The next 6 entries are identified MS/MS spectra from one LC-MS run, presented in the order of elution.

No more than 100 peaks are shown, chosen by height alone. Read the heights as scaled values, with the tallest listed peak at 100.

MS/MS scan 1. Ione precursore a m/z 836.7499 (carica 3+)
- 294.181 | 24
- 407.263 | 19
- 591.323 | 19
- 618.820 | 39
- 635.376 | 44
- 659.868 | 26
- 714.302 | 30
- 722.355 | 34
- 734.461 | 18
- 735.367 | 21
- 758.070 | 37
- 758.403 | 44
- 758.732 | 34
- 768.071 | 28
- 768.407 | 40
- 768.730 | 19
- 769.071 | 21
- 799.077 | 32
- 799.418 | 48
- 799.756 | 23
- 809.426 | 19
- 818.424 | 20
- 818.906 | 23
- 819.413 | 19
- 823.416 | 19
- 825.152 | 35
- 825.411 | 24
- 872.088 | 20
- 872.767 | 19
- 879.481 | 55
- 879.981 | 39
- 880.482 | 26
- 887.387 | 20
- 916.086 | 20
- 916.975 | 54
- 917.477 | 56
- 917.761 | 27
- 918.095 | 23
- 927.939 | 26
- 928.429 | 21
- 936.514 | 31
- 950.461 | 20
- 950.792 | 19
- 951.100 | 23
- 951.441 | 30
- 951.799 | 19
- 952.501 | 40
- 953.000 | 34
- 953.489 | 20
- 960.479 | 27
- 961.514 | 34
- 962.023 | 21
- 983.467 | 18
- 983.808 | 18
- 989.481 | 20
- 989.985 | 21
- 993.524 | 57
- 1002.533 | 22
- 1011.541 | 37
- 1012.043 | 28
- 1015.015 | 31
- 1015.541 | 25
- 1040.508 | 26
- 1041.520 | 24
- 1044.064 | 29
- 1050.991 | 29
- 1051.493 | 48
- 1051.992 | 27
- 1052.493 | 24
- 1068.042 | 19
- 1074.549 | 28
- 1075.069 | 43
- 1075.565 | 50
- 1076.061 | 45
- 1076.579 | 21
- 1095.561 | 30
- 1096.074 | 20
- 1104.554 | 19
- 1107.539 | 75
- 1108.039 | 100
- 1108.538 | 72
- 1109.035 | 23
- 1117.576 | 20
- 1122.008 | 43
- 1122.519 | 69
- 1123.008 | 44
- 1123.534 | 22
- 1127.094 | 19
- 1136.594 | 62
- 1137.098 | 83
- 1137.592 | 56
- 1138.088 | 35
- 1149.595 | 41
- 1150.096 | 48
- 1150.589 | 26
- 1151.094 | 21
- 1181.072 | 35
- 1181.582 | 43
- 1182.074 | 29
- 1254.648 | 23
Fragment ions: y2 (294.181) | y3 (407.263) | y5 (635.376) | b7 (714.302) | y8 (936.514) | y9 (993.524) | b10 (1040.508) | b10+i (1041.520) | y20-H2O(2+) (1095.561) | y20(2+) (1104.554) | b12 (1254.648)
Shortlist:
* LADPEGMNIVTLMEGDSVDLLFK via the M+1 peak (confidence 90%)
Molecular formula: C110H179N25O37S2; Intensity explained: 10%

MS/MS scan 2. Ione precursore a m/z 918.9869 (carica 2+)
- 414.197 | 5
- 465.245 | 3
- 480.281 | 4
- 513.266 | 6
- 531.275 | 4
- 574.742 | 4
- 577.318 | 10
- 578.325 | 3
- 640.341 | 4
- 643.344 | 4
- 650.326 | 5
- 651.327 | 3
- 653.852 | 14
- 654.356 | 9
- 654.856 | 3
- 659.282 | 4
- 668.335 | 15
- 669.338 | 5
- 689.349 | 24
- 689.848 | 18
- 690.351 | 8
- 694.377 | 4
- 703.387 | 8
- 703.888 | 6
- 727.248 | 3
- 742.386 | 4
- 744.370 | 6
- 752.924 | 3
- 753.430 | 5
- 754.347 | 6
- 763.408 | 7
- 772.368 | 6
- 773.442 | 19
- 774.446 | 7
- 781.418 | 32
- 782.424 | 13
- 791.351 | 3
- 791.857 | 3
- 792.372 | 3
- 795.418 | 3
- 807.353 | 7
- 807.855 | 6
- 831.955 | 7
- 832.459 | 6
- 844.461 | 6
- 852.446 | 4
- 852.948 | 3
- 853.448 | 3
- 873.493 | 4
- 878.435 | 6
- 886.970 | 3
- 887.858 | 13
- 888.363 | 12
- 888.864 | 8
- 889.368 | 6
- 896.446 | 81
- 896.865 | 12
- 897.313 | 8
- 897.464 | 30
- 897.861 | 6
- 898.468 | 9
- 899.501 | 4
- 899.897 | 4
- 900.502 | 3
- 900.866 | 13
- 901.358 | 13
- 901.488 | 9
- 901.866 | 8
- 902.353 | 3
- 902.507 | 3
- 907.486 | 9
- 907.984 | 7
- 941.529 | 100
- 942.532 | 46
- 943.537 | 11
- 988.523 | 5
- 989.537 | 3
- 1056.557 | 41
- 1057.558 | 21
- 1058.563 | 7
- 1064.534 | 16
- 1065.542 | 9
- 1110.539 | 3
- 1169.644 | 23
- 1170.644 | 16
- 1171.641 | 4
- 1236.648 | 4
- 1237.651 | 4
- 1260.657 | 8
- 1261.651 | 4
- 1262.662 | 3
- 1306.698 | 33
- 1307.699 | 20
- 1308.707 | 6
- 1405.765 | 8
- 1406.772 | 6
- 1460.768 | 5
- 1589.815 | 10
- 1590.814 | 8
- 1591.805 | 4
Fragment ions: b5-H2O (414.197) | internal-VHLN[Deamidated] (465.245) | b6-H2O (513.266) | b6 (531.275) | y5 (577.318) | y5+i (578.325) | a7 (640.341) | b7-H2O (650.326) | b7-H2O+i (651.327) | y12(2+) (653.852) | y12(2+)+i (654.356) | y12(2+)+2i (654.856) | b7 (668.335) | b7+i (669.338) | y13-H2O(2+) (694.377) | y13(2+) (703.387) | y13(2+)+i (703.888) | y14(2+) (752.924) | a8 (753.430) | b8-H2O (763.408) | y7 (773.442) | y7+i (774.446) | b8 (781.418) | b8+i (782.424) | b16(2+) (795.418) | y16(2+) (831.955) | y16(2+)+i (832.459) | b9-H2O (878.435) | b9 (896.446) | y9 (941.529) | y9+i (942.532) | y9+2i (943.537) | y10 (1056.557) | y10+i (1057.558) | y10+2i (1058.563) | b11 (1064.534) | b11+i (1065.542) | y11 (1169.644) | y11+i (1170.644) | y11+2i (1171.641) | b13 (1260.657) | b13+i (1261.651) | b13+2i (1262.662) | y12 (1306.698) | y12+i (1307.699) | y12+2i (1308.707) | y13 (1405.765) | y13+i (1406.772) | b15 (1460.768) | b16 (1589.815) | b16+i (1590.814) | b16+2i (1591.805)
Shortlist:
* SSGTVVHLN[Deamidated]PAPVSLETK (confidence 99%)
Molecular formula: C80H133N21O28; Precursor error: -2.0 ppm; Intensity explained: 68%

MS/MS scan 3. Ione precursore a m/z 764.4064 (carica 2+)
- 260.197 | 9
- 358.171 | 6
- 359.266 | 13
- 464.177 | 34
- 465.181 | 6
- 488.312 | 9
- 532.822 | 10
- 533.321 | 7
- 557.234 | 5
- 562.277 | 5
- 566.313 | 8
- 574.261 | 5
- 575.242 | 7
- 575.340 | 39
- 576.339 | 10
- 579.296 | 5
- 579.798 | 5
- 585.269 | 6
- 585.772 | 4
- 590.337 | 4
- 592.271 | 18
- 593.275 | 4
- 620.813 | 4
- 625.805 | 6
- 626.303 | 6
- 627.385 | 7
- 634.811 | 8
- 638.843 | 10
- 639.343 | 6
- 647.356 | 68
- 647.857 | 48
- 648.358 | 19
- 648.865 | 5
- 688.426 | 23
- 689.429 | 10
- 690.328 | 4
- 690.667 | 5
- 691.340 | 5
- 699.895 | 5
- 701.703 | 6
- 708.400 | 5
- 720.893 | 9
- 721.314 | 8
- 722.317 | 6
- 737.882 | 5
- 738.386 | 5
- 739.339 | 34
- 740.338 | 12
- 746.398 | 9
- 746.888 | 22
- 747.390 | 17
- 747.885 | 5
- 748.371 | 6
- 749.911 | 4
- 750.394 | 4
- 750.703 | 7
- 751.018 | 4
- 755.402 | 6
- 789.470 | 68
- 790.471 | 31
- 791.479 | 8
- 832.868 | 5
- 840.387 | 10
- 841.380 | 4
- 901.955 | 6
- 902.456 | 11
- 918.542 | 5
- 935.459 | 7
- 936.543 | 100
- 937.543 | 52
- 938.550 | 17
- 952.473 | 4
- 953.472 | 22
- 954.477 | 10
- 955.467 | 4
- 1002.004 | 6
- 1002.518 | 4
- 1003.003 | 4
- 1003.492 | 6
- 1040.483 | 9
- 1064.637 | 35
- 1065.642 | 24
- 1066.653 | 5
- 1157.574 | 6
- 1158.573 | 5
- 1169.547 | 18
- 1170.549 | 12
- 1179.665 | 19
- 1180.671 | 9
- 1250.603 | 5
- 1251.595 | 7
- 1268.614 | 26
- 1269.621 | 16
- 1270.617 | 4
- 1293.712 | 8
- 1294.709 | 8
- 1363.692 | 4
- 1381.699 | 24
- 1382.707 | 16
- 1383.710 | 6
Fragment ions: y2 (260.197) | internal-NDK (358.171) | y3 (359.266) | b4 (464.177) | b4+i (465.181) | y4 (488.312) | y9(2+) (532.822) | y9(2+)+i (533.321) | b5-H2O (574.261) | b5-NH3 (575.242) | y5 (575.340) | y5+i (576.339) | b10(2+) (585.269) | b10(2+)+i (585.772) | y10(2+) (590.337) | b5 (592.271) | b5+i (593.275) | b11-H2O(2+) (625.805) | b11-H2O(2+)+i (626.303) | b11(2+) (634.811) | y11-NH3(2+) (638.843) | y11-NH3(2+)+i (639.343) | y11(2+) (647.356) | y11(2+)+i (647.857) | y11(2+)+2i (648.358) | y11(2+)+3i (648.865) | y6 (688.426) | y6+i (689.429) | y12(2+) (720.893) | b6 (739.339) | b6+i (740.338) | parent-H2O(2+) (755.402) | y7 (789.470) | y7+i (790.471) | y7+2i (791.479) | b7 (840.387) | y8-H2O (918.542) | b8-H2O (935.459) | y8 (936.543) | y8+i (937.543) | y8+2i (938.550) | b8 (953.472) | b8+i (954.477) | y9 (1064.637) | y9+i (1065.642) | y9+2i (1066.653) | b10 (1169.547) | b10+i (1170.549) | y10 (1179.665) | y10+i (1180.671) | b11-H2O (1250.603) | b11-NH3 (1251.595) | b11 (1268.614) | b11+i (1269.621) | b11+2i (1270.617) | y11 (1293.712) | y11+i (1294.709) | b12-H2O (1363.692) | b12 (1381.699) | b12+i (1382.707) | b12+2i (1383.710)
Shortlist:
* SFNDKFTLSEVLK (confidence 99%)
Molecular formula: C70H110N16O22; Precursor error: +0.1 ppm; Intensity explained: 81%

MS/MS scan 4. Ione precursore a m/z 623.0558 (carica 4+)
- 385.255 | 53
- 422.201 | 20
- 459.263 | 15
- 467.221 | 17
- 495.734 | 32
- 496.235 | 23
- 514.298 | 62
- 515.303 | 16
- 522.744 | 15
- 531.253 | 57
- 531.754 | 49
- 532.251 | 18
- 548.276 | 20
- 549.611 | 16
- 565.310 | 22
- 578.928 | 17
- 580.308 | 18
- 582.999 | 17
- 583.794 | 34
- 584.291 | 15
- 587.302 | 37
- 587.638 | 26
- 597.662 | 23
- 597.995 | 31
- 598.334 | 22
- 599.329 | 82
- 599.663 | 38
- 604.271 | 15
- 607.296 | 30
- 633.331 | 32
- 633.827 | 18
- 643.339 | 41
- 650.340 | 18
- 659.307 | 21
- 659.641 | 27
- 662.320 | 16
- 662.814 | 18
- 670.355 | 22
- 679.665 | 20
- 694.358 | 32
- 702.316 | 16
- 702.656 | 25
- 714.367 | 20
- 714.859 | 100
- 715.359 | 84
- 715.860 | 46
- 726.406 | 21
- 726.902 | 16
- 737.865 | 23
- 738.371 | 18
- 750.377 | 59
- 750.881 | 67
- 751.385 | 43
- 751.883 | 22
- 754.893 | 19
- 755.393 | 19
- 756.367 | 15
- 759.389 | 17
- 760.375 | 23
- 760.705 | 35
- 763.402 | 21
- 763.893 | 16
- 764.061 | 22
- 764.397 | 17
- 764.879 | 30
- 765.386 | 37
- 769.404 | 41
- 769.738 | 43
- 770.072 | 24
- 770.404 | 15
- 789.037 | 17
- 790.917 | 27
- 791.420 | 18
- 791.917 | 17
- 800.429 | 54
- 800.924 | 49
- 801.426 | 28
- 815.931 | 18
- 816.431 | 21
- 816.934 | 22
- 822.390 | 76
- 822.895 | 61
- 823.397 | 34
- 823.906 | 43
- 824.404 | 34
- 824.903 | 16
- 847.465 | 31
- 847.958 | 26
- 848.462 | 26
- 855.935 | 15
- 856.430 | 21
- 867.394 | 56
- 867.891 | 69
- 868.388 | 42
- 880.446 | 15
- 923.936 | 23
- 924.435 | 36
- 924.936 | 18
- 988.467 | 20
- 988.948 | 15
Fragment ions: y3 (385.255) | b7(2+) (422.201) | b8(2+) (495.734) | b8(2+)+i (496.235) | y4 (514.298) | y4+i (515.303) | b9-NH3(2+) (522.744) | b9(2+) (531.253) | b9(2+)+i (531.754) | b9(2+)+2i (532.251) | y9(2+) (548.276) | y14(3+) (549.611) | y10(2+) (583.794) | y10(2+)+i (584.291) | b10-NH3(2+) (604.271) | y11(2+) (633.331) | y11(2+)+i (633.827) | y5 (643.339) | b17(3+) (659.307) | b17(3+)+i (659.641) | b11(2+) (662.320) | b18(3+) (702.316) | b18(3+)+i (702.656) | y12(2+) (714.859) | y12(2+)+i (715.359) | y12(2+)+2i (715.860) | y13(2+) (750.377) | y13(2+)+i (750.881) | y13(2+)+2i (751.385) | y13(2+)+3i (751.883) | b15(2+) (867.394) | b15(2+)+i (867.891) | b15(2+)+2i (868.388) | b16(2+) (923.936) | b16(2+)+i (924.435) | b16(2+)+2i (924.936) | b17(2+) (988.467)
Shortlist:
* SNRDLEQFAYVASHDLQ[Deamidated]EPLR (confidence 98%)
Molecular formula: C108H165N31O37; Precursor error: -1.7 ppm; Intensity explained: 44%

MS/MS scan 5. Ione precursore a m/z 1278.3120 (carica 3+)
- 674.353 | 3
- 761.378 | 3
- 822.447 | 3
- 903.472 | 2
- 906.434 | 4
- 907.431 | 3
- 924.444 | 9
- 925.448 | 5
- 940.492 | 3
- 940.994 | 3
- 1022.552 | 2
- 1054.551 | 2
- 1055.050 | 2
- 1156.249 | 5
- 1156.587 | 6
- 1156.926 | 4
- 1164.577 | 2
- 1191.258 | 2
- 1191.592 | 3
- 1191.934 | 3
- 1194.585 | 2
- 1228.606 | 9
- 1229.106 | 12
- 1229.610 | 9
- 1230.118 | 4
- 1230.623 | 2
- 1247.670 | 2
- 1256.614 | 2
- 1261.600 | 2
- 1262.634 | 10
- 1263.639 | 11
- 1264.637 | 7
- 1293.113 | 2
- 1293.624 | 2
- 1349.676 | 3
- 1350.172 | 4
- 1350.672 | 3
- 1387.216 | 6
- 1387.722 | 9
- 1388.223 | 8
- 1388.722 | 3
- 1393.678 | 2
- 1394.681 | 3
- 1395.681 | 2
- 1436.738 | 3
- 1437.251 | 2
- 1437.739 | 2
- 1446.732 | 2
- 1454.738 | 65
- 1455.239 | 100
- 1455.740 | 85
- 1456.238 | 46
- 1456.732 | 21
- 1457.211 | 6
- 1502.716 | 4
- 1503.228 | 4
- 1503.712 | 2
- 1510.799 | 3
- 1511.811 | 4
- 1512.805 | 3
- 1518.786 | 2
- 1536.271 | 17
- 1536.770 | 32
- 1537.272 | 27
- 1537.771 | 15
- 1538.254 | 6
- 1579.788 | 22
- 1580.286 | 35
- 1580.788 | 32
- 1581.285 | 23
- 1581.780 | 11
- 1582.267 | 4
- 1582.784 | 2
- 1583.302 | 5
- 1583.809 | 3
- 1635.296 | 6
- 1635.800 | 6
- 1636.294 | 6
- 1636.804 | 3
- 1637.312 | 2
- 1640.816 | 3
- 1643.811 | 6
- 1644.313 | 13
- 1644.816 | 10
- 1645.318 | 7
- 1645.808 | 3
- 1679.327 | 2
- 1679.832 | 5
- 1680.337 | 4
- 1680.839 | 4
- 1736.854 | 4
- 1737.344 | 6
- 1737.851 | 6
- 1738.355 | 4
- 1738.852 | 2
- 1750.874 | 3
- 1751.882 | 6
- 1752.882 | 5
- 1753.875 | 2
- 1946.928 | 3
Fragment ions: b6 (674.353) | b7 (761.378) | b8-H2O (906.434) | b8-H2O+i (907.431) | b8 (924.444) | b8+i (925.448) | y21(2+) (1164.577) | y33(3+) (1191.258) | y33(3+)+i (1191.592) | y33(3+)+2i (1191.934) | y23(2+) (1228.606) | y23(2+)+i (1229.106) | y23(2+)+2i (1229.610) | y23(2+)+3i (1230.118) | b11 (1247.670) | y24(2+) (1293.113) | y24(2+)+i (1293.624) | y25(2+) (1349.676) | y25(2+)+i (1350.172) | y25(2+)+2i (1350.672) | y27(2+) (1454.738) | y27(2+)+i (1455.239) | y27(2+)+2i (1455.740) | y27(2+)+3i (1456.238) | y28(2+) (1536.271) | y28(2+)+i (1536.770) | y28(2+)+2i (1537.272) | y28(2+)+3i (1537.771) | y29(2+) (1579.788) | y29(2+)+i (1580.286) | y29(2+)+2i (1580.788) | y29(2+)+3i (1581.285) | y30-NH3(2+) (1635.296) | y30-NH3(2+)+i (1635.800) | y30-NH3(2+)+2i (1636.294) | y30-NH3(2+)+3i (1636.804) | y30(2+) (1643.811) | y30(2+)+i (1644.313) | y30(2+)+2i (1644.816) | y30(2+)+3i (1645.318) | y31(2+) (1679.327) | y31(2+)+i (1679.832) | y31(2+)+2i (1680.337) | y31(2+)+3i (1680.839) | y32(2+) (1736.854) | y32(2+)+i (1737.344) | y32(2+)+2i (1737.851) | y32(2+)+3i (1738.355) | b32(2+) (1750.874)
Shortlist:
* LFVDAQSYPLLEGAEVDYVENLYGSGFAIKNPNAK via the M+1 peak (confidence 90%)
Molecular formula: C176H263N41O55; Intensity explained: 76%

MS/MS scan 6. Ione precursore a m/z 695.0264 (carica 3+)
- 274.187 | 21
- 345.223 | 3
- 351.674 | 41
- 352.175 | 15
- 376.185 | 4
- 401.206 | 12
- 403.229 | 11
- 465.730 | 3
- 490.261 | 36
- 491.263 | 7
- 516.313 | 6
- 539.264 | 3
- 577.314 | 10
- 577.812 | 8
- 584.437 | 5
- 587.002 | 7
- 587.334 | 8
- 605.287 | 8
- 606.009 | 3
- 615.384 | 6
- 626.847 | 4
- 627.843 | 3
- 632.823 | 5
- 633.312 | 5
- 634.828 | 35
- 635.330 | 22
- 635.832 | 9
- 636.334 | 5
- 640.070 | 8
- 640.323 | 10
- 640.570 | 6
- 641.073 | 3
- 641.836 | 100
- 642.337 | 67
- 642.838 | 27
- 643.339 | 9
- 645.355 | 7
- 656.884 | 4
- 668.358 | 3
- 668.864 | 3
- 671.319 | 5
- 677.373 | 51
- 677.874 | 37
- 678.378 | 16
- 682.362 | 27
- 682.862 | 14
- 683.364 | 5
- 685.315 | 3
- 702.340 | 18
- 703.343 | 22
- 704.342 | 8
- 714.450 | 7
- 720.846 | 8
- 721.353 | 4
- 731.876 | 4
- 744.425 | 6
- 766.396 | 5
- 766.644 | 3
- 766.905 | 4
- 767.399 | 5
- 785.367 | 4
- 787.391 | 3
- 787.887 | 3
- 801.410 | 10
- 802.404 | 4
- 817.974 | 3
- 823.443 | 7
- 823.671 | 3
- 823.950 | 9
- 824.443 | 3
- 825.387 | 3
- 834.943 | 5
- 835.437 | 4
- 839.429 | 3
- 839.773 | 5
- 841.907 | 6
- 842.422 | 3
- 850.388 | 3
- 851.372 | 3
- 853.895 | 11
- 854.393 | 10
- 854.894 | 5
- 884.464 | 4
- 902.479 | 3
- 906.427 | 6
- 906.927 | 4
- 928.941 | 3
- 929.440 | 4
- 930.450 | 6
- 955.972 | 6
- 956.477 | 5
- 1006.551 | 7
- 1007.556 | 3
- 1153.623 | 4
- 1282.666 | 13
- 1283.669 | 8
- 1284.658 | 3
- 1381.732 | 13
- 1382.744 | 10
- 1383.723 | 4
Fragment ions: y2 (274.187) | y6(2+) (351.674) | y6(2+)+i (352.175) | internal-DLF (376.185) | y7(2+) (401.206) | y3 (403.229) | y8(2+) (465.730) | y4 (490.261) | y4+i (491.263) | y9(2+) (539.264) | b10(2+) (577.314) | b10(2+)+i (577.812) | y5 (605.287) | b11(2+) (641.836) | b11(2+)+i (642.337) | b11(2+)+2i (642.838) | b11(2+)+3i (643.339) | b12-H2O(2+) (682.362) | b12-H2O(2+)+i (682.862) | b12-H2O(2+)+2i (683.364) | y6-NH3 (685.315) | y6 (702.340) | y7 (801.410) | y8 (930.450) | b9 (1006.551) | b9+i (1007.556) | b10 (1153.623) | b11 (1282.666) | b11+i (1283.669) | b12 (1381.732) | b12+i (1382.744)
Shortlist:
* LLSDLVHDLFQ[Deamidated]VPDSEVR (confidence 99%)
Molecular formula: C93H147N23O31; Precursor error: -2.9 ppm; Intensity explained: 51%

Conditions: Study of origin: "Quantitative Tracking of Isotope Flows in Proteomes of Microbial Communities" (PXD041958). The study develops a proteomic stable isotope probing method that identifies and quantifies 15N incorporation into thousands of proteins from microbial community samples. It was validated with acid mine drainage biofilm standards of known 15N enrichment and then used to follow 15N flow from established into regrowing biofilms over time. These runs are repeat injections of one dynamic SIP sample at the first time point. Sample conditions: organism: acid mine drainage microbial community; material: biofilm; time: time point 0; setting: laboratory bioreactor, 40 °C, aerobic. Proteolytic enzyme: trypsin. Peptides were fragmented with CID and the spectra were recorded on LTQ Orbitrap Velos.